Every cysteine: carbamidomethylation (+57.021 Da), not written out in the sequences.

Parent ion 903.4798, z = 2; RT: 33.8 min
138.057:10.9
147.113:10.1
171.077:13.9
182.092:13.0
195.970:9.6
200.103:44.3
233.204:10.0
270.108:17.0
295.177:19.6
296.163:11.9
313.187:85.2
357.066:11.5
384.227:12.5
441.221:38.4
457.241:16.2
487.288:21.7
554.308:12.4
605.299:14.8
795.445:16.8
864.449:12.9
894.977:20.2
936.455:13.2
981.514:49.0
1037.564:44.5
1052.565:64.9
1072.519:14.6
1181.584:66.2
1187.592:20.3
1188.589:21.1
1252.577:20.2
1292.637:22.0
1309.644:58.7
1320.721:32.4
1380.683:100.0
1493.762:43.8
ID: QAIIAQEAGELQLHER - 50%; or QALIAQEAGELQLHER - 50%
Annotation for the leading candidate:
- y12, 1380.683
- b3, 313.187
- y10, 1181.584
- y9, 1052.565
- y11, 1309.644
- y8, 981.514
- b2, 200.103
- y13, 1493.762
- y3, 441.221
- y11-NH3, 1292.637
- precursor-NH3++, 894.977
- b3-H2O, 295.177
- y6, 795.445
- b2-H2O, 182.092
- b9-H2O, 864.449
- y4, 554.308
- b3-NH3, 296.163

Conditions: Digested with trypsin. Acquired on Q Exactive HF with HCD.